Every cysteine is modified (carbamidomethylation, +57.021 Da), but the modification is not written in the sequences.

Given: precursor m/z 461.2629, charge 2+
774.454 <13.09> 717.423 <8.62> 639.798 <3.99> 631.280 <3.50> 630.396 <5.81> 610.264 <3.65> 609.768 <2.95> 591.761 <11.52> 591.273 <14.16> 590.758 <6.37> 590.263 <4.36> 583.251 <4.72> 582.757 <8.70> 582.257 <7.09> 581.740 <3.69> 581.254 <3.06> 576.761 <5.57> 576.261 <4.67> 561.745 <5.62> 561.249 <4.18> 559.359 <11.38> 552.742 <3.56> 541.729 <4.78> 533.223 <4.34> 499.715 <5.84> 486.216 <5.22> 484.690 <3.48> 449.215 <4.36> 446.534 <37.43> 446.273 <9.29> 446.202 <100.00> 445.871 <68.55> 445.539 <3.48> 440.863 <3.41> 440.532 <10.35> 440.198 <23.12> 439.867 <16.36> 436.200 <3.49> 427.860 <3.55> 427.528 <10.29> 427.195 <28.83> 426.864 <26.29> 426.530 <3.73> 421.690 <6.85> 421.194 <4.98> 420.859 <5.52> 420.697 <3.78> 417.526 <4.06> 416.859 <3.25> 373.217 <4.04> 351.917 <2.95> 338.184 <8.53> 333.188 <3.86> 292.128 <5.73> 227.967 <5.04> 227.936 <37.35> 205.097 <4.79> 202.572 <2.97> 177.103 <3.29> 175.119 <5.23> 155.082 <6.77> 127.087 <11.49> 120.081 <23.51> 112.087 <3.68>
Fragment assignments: y1 +R (175.119), y3 +SA (333.188), y4 +I (446.273), y5 +L (559.359), y6 +A (630.396), y7 +S (717.423), y8 +G (774.454), b2 +FG (205.097), b3 +S (292.128), a2 (177.103), Imm-R-NH3 (112.087), Imm-F (120.081)
Candidate: FGSALISAR
Probability: 90%
PTMs: none; Elemental formula: C41H68N12O12; Calculated monoisotopic mass: 920.5080 Da; Error: +3.6 ppm; Intensity explained: 15%; Protein: Phosphatidylinositol-glycan-specific phospholipase D (Gpld1, A0AAX6T2M7); Location: 843-851; Protein's organism: Heterocephalus glaber; Measured neutral mass: 920.511 Da

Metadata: The study's record names Mus musculus and Heterocephalus glaber. Enzyme: trypsin. The instrument in this experiment was Orbitrap Exploris 480; ions were fragmented by HCD.